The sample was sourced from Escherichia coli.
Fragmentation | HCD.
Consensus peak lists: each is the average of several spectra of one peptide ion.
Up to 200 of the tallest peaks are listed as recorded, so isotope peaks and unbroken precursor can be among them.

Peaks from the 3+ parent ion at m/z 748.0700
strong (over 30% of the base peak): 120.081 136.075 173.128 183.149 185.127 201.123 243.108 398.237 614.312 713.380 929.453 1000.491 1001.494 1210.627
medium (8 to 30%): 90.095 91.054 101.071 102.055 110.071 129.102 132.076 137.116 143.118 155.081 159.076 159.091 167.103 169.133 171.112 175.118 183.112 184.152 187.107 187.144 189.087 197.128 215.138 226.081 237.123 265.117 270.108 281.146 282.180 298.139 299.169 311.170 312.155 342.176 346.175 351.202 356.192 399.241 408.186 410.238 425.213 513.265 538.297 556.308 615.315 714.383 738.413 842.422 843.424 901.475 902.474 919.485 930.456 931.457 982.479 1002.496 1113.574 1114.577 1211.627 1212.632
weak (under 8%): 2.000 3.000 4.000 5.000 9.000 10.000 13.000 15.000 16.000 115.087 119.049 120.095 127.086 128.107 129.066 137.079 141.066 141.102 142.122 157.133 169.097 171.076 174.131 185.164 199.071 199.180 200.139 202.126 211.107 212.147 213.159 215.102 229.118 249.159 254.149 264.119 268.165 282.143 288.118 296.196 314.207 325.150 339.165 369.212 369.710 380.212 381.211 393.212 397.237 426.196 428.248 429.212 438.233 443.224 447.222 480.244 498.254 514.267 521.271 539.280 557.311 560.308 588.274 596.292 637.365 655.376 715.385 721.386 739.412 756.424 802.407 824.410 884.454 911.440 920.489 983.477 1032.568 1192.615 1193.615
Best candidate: TVINQVTYLPIASEVTDVNR(+10.01) [0.99]
Cleavages seen: 19 of 19; Protein: Periplasmic oligopeptide-binding protein OppA (oppA, P23843); Protein's organism: Escherichia coli
Fragment annotation:
- 185.127: y1
- 299.169: y2
- 398.237: y3
- 513.265: y4
- 614.312: y5
- 713.380: y6
- 842.422: y7
- 929.453: y8
- 1000.491: y9
- 1113.574: y10
- 1210.627: y11
- 714.383: y19^3
- 201.123: b2
- 314.207: b3
- 428.248: b4
- 556.308: b5
- 655.376: b6
- 756.424: b7
- 919.485: b8
- 1032.568: b9
- 282.143: y2-NH3
- 381.211: y3-NH3
- 824.410: y7-H2O
- 911.440: y8-H2O
- 982.479: y9-H2O
- 1192.615: y11-H2O
- 183.112: b2-H2O
- 296.196: b3-H2O
- 410.238: b4-H2O
- 538.297: b5-H2O
- 539.280: b5-NH3
- 637.365: b6-H2O
- 738.413: b7-H2O
- 901.475: b8-H2O
- 173.128: a2
- 141.066: int. AS-H2O
- 159.076: int. AS
- 185.164: int. VI-CO
- 187.107: int. DV-CO
- 211.107: int. EV-H2O
- 213.159: int. VI
- 215.102: int. DV
- 229.118: int. EV
- 237.123: int. TY-CO
- 243.108: int. NQ
- 265.117: int. TY
- 270.108: int. ASE-H2O
- 282.180: int. PIA
- 288.118: int. ASE
- 342.176: int. NQV
- 356.192: int. INQ
- 369.212: int. PIAS
- 443.224: int. NQVT
- 498.254: int. PIASE
- 101.071: imm. Q
- 102.055: imm. E
- 136.075: imm. Y
- 137.079: imm. Y 13C
- 174.131: a2 13C
- 202.126: b2 13C
- 399.241: y3 13C
- 514.267: y4 13C
- 557.311: b5 13C
- 615.315: y5 13C
- 739.412: b7-H2O 13C
- 843.424: y7 13C
- 902.474: b8-H2O 13C
- 920.489: b8 13C
- 930.456: y8 13C
- 931.457: y8 13C2
- 983.477: y9-H2O 13C
- 1001.494: y9 13C
- 1002.496: y9 13C2
- 1114.577: y10 13C
- 1193.615: y11-H2O 13C
- 1211.627: y11 13C
- 1212.632: y11 13C2